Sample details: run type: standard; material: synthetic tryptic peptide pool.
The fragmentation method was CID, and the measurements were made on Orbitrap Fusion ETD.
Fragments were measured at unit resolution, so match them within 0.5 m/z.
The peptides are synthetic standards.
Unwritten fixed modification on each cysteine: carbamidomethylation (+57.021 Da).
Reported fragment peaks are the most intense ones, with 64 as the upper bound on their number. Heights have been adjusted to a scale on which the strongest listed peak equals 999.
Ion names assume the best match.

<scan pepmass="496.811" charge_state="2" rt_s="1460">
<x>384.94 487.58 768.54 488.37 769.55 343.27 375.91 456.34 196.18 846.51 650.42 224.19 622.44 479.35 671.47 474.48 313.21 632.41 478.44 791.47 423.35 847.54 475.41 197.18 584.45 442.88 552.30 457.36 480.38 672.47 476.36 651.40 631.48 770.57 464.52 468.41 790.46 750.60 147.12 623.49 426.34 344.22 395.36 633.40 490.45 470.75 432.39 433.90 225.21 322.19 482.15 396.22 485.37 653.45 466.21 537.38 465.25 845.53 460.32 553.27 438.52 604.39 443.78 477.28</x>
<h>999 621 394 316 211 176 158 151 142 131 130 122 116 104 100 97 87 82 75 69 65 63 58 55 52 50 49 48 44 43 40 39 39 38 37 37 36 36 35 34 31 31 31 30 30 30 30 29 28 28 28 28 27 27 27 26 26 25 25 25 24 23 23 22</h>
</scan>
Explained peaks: 147.12 [y1 +K] | 343.27 [y3 +PV] | 456.34 [y4 +L] | 584.45 [y5 +K] | 671.47 [y6 +S] | 768.54 [y7 +P] | 384.94 [y7^2] | 322.19 [b3 +[Gln->pyro-Glu]-QLP] | 537.38 [b5 +SK] | 650.42 [b6 +L] | 846.51 [b8 +PV] | 653.45 [y6-H2O] | 750.60 [y7-H2O] | 375.91 [y7-H2O^2] | 632.41 [b6-H2O] | 622.44 [a6] | 487.58 [prec-H2O^2] | 457.36 [y4+i] | 651.40 [b6+i] | 672.47 [y6+i] | 769.55 [y7+i] | 847.54 [b8+i]
Best candidate: [Gln->pyro-Glu]-QLPSKLPVK, 99%
Modified residues: cyclisation to pyroglutamate on the N-terminus; Elemental formula: C47H81N11O12; Calculated mass: 991.6066 Da; Matched intensity: 63%; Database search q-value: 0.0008; Observed mass: 991.607 Da; Order taken from the database: Q1-L2, P7-V8